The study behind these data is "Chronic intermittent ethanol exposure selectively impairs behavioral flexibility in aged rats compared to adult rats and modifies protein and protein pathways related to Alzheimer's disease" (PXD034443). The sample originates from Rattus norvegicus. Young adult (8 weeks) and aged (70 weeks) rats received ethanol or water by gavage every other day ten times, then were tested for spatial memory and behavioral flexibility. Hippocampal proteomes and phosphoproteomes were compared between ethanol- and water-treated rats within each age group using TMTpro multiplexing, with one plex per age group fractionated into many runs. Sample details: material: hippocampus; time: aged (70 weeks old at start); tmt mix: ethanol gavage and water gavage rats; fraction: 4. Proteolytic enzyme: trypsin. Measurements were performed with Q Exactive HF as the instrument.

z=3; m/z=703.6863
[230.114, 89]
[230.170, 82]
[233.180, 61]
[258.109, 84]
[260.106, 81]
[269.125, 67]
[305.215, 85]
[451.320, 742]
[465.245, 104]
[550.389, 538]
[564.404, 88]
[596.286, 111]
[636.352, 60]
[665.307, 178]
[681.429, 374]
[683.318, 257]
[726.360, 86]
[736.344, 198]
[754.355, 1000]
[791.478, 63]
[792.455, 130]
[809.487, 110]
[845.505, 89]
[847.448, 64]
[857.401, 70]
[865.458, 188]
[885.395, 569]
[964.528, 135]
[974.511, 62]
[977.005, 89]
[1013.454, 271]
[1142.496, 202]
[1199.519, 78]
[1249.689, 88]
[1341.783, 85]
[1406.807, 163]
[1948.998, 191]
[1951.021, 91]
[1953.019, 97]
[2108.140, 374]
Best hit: [+304.2071]-C[+57.0215]MSAMQEGTQMVK[+304.2071]
Posterior probability: 99%
Modifications: a TMTpro tag on the N-terminus, carbamidomethylation on C1 and a TMTpro tag on K13; Chemical formula: C74[13C]14H151N19[15N]4O27S4; Theoretical neutral mass: 2108.0384 Da; Share of listed intensity explained: 72%; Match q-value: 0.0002; Protein match: Phosphoinositide phospholipase C (Plch2, A0A8I6GLE1); Residues: 188-200; Neutral mass: 2108.037 Da; Stretches of unproven order: none
Annotated peaks:
754.355 → b(4)+
451.320 → y(1)+
885.395 → b(5)+
550.389 → y(2)+
681.429 → y(3)+
1013.454 → b(6)+
683.318 → b(3)+
1142.496 → b(7)+
736.344 → b(4)-H2O+
665.307 → b(3)-H2O+
792.455 → y(4)-NH3+
596.286 → b(2)+
809.487 → y(4)+
465.245 → b(1)+
230.114 → int. TQ
726.360 → a(4)+
305.215 → whole tag
258.109 → int. QE
260.106 → int. MQ
1199.519 → b(8)+
857.401 → a(5)+
791.478 → y(4)-H2O+